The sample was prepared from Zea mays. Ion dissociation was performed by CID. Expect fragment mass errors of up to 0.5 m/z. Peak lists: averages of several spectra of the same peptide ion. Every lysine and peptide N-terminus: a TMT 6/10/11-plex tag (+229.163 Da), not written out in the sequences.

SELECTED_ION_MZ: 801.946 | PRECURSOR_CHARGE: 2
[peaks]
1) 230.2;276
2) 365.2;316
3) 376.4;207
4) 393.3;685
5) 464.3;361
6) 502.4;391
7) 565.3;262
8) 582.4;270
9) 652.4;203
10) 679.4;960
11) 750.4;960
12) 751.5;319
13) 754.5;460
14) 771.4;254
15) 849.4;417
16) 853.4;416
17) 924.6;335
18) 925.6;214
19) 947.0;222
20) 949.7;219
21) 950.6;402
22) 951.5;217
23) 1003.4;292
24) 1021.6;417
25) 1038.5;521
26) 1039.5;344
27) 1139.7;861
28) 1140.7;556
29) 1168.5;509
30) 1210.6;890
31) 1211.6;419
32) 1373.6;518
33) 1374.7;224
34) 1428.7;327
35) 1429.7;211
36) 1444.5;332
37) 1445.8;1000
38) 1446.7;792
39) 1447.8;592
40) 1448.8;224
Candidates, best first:
#1 YATNAVTAFIFR | 0.99
Calculated monoisotopic mass: 1601.8769 Da
Marked peaks: 365.2 is a1, 393.3 is b1, 464.3 is b2, 565.3 is b3, 582.4 is y4, 679.4 is b4, 750.4 is b5, 751.5 is b5 M+1, 754.5 is y6, 849.4 is b6, 853.4 is y7, 924.6 is y8, 925.6 is y8 M+1, 950.6 is b7, 951.5 is b7 M+1, 1003.4 is b8-H2O, 1021.6 is b8, 1038.5 is y9, 1039.5 is y9 M+1, 1139.7 is y10, 1140.7 is y10 M+1, 1168.5 is b9, 1210.6 is y11, 1211.6 is y11 M+1, 1428.7 is b11, 1429.7 is b11 M+1